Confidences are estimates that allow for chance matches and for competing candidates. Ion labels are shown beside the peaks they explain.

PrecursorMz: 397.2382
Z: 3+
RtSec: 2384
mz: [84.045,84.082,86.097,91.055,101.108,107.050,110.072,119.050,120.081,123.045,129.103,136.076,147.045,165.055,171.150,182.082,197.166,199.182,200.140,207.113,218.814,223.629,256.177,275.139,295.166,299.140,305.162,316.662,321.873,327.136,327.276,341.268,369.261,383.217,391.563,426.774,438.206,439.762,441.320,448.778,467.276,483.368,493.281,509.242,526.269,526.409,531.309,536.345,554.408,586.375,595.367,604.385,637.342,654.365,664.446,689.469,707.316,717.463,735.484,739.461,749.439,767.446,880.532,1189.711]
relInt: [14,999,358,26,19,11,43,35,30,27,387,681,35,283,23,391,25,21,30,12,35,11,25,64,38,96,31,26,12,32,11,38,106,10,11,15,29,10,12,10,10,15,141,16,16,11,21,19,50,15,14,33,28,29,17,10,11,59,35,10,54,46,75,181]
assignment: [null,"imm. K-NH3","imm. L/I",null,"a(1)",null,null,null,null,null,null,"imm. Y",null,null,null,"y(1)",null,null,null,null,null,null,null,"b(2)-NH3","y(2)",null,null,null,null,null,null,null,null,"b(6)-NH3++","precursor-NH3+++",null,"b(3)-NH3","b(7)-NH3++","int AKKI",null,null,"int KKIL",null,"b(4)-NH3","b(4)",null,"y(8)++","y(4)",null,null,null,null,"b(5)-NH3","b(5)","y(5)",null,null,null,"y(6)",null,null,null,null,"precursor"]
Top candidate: KYYAKKILY (98%)
Theoretical neutral mass: 1188.6907 Da
Precursor error: +1.8 ppm
Bond coverage: 6 of 8
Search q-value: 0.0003
Measured neutral mass: 1188.693 Da

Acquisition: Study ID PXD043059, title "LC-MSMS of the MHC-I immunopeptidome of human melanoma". The biological source of the sample is Homo sapiens. Sample details: extract: MHC class I immunoprecipitated peptides. Which protease was used? None; the peptides were measured undigested. Source instrument: orbitrap.